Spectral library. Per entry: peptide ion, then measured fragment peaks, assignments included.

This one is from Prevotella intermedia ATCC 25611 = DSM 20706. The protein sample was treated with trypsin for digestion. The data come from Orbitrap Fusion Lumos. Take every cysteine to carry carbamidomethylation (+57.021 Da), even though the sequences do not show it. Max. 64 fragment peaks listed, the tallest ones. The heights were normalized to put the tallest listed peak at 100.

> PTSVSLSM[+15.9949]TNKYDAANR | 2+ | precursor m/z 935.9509
106.800	12	?
107.796	9	?
108.888	11	?
110.071	23	?
113.363	10	?
121.909	11	?
123.498	12	?
129.102	23	?
129.508	13	?
137.539	12	?
147.112	17	?
147.141	12	?
153.851	14	?
171.112	18	a2
175.119	57	y1
178.242	86	?
181.097	19	b2-18
193.956	14	?
242.075	16	?
250.119	27	?
260.596	16	?
268.130	45	b3-18
280.131	17	?
283.563	16	?
284.793	16	?
286.140	28	b3
311.299	16	?
352.317	18	?
367.200	21	b4-18
385.209	21	b4
431.237	65	y4
614.333	26	?
643.792	22	y11^2
700.333	20	y12^2
709.323	43	y6
711.846	27	?
805.452	23	?
837.415	23	y7
842.922	18	?
871.448	50	?
903.953	100	parent-64^2
928.000	32	?
951.463	41	y8
1052.514	32	y9
1135.551	34	y10-64
1199.547	34	y10
1201.363	19	?
1222.581	96	y11-64
1286.575	38	y11
1335.657	36	y12-64
1422.700	57	y13-64
1486.697	35	y13
Posterior probability: 0.99